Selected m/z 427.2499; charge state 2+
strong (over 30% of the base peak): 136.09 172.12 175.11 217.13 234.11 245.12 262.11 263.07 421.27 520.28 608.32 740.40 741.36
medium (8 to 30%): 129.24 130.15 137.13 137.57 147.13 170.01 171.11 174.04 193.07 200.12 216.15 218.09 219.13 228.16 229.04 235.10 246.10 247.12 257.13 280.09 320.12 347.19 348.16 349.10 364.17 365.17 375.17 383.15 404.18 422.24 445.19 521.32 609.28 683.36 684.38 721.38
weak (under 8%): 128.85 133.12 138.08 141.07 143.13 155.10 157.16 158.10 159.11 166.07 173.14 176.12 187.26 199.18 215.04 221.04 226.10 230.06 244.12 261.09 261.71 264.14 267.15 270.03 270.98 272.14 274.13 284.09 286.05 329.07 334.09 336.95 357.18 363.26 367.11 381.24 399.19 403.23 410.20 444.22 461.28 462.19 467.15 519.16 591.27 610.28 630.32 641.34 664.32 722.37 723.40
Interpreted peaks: [(175.11, "y1"), (274.13, "y2"), (421.27, "y3"), (520.28, "y4"), (683.36, "y5"), (740.40, "y6"), (171.11, "b2"), (334.09, "b3"), (257.13, "y2-NH3"), (403.23, "y3-H2O"), (404.18, "y3-NH3"), (143.13, "a2"), (136.09, "imm Y"), (521.32, "y4 iso1"), (741.36, "y6 iso1")]
Interpretation: LGYVFVR
Probability correct: 0.99
Formula: C42H64N10O9 | Monoisotopic mass: 852.4858 Da | Backbone bonds with an ion: 6 of 6 | From protein: DUF1822 family protein (Tery_0525, Q118U7) | Residues: 110-116 | Measured neutral mass: 852.485 Da

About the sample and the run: The sample material stems from Trichodesmium erythraeum IMS101. Recorded for this sample: strain: IMS101. The peptides result from digestion with trypsin. Mass spectrometer used: Orbitrap Fusion. Fragments were measured at unit resolution, so match them within 0.5 m/z.